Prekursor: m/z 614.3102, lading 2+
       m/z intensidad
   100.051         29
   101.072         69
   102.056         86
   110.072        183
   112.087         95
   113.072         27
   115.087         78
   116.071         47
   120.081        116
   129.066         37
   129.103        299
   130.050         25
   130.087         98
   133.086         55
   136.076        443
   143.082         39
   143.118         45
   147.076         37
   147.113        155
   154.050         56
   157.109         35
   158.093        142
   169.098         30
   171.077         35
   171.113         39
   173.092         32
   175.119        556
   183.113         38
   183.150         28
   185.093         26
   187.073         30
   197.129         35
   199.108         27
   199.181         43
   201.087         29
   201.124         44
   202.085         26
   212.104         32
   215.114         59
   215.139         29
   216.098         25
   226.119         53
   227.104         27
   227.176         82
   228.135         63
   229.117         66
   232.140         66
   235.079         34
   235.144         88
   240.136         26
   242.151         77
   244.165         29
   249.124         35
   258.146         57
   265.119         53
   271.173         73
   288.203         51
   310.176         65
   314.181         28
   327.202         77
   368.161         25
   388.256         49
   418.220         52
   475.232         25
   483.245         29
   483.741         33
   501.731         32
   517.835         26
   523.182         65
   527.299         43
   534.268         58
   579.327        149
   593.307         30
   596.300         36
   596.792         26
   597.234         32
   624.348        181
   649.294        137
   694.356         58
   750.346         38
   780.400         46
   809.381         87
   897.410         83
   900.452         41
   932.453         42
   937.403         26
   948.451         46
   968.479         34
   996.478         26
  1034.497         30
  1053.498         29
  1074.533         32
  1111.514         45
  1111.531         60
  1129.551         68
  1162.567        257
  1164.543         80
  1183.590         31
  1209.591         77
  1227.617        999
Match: VYRDDTFVGR [confident, 99%]
Mods: none; Molecular formula: C54H82N16O17; Theoretical neutral mass: 1226.6044 Da; Explained intensity: 44%; Bond coverage: 8 of 9; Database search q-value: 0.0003; Organism: Homo sapiens; Neutral mass: 1226.606 Da
Assigned peaks: p (1227.617), y1 (175.119), immonium Y (136.076), y5 (579.327), y1-NH3 (158.093), b5 (649.294), immonium F (120.081), immonium R-NH3 (112.087), a2 (235.144), y7 (809.381), b7 (897.410), y2 (232.140), y2-NH3 (215.114), y6 (694.356), b4 (534.268), y8-NH3 (948.451), y9-NH3 (1111.514), b6 (750.346), y1-H2O (157.109), y8++ (483.245), b9 (1053.498), y3-NH3 (314.181), b8 (996.478)

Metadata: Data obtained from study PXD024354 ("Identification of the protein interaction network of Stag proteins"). The sample is from Homo sapiens. Experimental condition: strain: HCT116 RAD21-mAID-mClover OsTIR1; material: chromatin-bound protein immunoprecipitate. Protease used: trypsin. Mass spectrometer: Q Exactive. Note that fragments of known charge are reported as if singly charged.